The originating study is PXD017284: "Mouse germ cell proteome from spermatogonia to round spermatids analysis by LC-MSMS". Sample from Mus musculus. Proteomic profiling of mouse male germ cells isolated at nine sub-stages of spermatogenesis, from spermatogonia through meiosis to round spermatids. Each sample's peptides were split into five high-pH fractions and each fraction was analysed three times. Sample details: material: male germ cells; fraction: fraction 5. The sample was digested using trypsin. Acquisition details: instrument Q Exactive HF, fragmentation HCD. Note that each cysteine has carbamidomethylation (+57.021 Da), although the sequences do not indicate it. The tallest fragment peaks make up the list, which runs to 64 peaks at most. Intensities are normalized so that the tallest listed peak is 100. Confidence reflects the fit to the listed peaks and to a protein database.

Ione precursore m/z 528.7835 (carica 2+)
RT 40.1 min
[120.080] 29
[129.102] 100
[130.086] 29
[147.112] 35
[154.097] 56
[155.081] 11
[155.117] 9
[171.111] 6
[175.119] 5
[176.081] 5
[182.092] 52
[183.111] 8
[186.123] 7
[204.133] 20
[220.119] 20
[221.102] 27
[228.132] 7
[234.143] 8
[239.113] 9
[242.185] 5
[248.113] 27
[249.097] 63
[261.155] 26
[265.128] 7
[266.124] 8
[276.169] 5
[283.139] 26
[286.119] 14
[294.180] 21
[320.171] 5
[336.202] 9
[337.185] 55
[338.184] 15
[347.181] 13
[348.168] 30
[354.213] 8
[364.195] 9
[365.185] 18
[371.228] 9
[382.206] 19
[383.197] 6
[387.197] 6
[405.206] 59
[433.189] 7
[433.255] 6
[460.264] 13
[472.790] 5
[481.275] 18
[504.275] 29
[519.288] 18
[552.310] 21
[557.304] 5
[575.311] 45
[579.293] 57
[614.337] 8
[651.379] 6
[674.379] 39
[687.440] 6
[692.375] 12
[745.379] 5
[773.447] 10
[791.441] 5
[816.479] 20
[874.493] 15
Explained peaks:
immonium F	120.08
y1-H2O	129.10
y1-NH3	130.09
y1	147.11
b2-H2O	248.11
b2-NH3	249.10
b2	266.12
y2-H2O	276.17
int. PGM	286.12
y2	294.18
b3-H2O	347.18
b3-NH3	348.17
int. PGMF	433.19
b4-H2O	460.26
y5	579.29
b6-H2O	614.34
y6	692.38
b7-H2O	745.38
y7	791.44
Best match: QHVIPGMFK
Conf.: near certain
Runners-up: none
Chemical formula: C49H77N13O11S | Matched intensity: 38% | Protein: Cytoplasmic aconitate hydratase (Aco1, P28271) | Position in protein: 602-610 | Organism: Mus musculus | Residues the ladder does not order: Q1-H2, P5-M7